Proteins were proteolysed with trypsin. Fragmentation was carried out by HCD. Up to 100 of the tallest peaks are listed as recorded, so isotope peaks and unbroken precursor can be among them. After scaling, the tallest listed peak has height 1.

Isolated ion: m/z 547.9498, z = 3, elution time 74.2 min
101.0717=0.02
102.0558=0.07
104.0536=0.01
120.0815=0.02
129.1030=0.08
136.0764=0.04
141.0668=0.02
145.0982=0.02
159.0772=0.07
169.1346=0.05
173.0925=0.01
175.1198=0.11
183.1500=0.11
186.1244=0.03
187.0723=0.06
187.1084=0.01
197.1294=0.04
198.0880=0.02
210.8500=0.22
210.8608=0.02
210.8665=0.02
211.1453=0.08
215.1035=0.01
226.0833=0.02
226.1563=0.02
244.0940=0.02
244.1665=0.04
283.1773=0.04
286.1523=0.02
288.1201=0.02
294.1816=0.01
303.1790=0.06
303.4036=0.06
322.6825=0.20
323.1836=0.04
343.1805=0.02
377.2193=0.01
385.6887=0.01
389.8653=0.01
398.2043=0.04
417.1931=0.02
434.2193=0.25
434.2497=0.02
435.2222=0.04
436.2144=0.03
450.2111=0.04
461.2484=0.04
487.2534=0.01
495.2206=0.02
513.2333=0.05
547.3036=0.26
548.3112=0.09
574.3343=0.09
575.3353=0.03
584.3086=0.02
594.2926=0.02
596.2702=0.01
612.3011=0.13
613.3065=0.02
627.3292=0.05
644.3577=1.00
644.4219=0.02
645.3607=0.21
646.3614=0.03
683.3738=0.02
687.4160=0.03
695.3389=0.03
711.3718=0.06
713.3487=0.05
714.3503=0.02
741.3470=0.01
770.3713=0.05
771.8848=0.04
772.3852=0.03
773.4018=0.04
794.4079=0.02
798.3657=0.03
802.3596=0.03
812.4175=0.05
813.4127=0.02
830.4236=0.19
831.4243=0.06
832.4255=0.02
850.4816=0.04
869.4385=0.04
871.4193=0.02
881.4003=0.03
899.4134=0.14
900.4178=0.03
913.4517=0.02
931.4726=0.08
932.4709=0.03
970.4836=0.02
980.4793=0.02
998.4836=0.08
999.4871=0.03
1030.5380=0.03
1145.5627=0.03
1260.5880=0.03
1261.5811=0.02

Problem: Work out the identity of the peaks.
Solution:
m/z 175.1198: y1
m/z 303.1790: y2
m/z 434.2193: y3
m/z 644.3577: y5
m/z 322.6825: y5²⁺
m/z 773.4018: y6
m/z 830.4236: y7
m/z 931.4726: y8
m/z 1030.5380: y9
m/z 1145.5627: y10
m/z 1260.5880: y11
m/z 771.8848: y14²⁺
m/z 197.1294: b2
m/z 612.3011: b6
m/z 711.3718: b7
m/z 812.4175: b8
m/z 869.4385: b9
m/z 998.4836: b10
m/z 286.1523: y2-NH3
m/z 417.1931: y3-NH3
m/z 627.3292: y5-NH3
m/z 913.4517: y8-H2O
m/z 594.2926: b6-H2O
m/z 794.4079: b8-H2O
m/z 398.2043: b8-NH3²⁺
m/z 980.4793: b10-H2O
m/z 169.1346: a2
m/z 226.1563: a3
m/z 584.3086: a6
m/z 683.3738: a7
m/z 970.4836: a10
m/z 141.0668: internal TG-H2O
m/z 159.0772: internal TG
m/z 183.1500: internal PL-CO
m/z 186.1244: internal GK
m/z 187.0723: internal GE
m/z 187.1084: internal DV-CO
m/z 211.1453: internal PL
m/z 215.1035: internal DV
m/z 283.1773: internal PGK
m/z 288.1201: internal TGE
m/z 513.2333: internal PGKDD
m/z 101.0717: Imm-Q
m/z 102.0558: Imm-E
m/z 104.0536: Imm-M
m/z 323.1836: y5²⁺+i
m/z 435.2222: y3+i
m/z 613.3065: b6+i
m/z 645.3607: y5+i
m/z 646.3614: y5+2i
m/z 772.3852: y14²⁺+i
m/z 831.4243: y7+i
m/z 832.4255: y7+2i
m/z 932.4709: y8+i
m/z 999.4871: b10+i
m/z 1261.5811: y11+i

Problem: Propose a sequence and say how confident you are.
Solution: VPGKDDVTGEPLMQR (99%)

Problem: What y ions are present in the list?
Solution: y1, y2, y3, y5, y6, y7, y8, y9, y10, y11 and y14.

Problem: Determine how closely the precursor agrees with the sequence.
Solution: +5.1 ppm, based on a calculated m/z of 547.9470.

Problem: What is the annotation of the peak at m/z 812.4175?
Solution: That peak, m/z 812.4175, is b8: the first 8 residues (VPGKDDVT), charge 1+.